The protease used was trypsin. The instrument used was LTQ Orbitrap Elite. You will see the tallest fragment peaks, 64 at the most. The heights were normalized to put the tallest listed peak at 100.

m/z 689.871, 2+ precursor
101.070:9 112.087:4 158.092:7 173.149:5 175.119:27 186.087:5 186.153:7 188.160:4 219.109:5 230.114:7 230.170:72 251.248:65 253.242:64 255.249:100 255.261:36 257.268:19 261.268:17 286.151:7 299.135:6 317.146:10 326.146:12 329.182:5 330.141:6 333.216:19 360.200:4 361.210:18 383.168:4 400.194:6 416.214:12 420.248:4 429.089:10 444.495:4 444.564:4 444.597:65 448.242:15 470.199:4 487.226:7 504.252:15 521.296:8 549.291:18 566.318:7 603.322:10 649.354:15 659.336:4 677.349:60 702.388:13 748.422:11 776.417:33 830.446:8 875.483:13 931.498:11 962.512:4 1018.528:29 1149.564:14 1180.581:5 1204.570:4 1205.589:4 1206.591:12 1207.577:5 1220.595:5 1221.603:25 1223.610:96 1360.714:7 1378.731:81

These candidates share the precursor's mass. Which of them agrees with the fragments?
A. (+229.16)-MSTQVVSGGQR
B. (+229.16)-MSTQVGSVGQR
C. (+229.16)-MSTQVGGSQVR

A - (+229.16)-MSTQVVSGGQR.

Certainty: near certain, 99%
Explained peaks:
immonium Q 101.070
immonium R-NH3 112.087
y1-NH3+ 158.092
y1+ 175.119
tag ion 230.170
y2-NH3+ 286.151
int STQ-H2O 299.135
int STQ 317.146
int TQV 329.182
int SGGQ 330.141
a1+ 333.216
y3+ 360.200
b1+ 361.210
y4-NH3+ 400.194
int STQV 416.214
a2+ 420.248
b2+ 448.242
y5-NH3+ 487.226
y5+ 504.252
a3+ 521.296
b3+ 549.291
y6+ 603.322
a4+ 649.354
b4-H2O+ 659.336
b4+ 677.349
y7+ 702.388
a5+ 748.422
b5+ 776.417
y8+ 830.446
b6+ 875.483
y9+ 931.498
b7+ 962.512
y10+ 1018.528
p+ 1378.731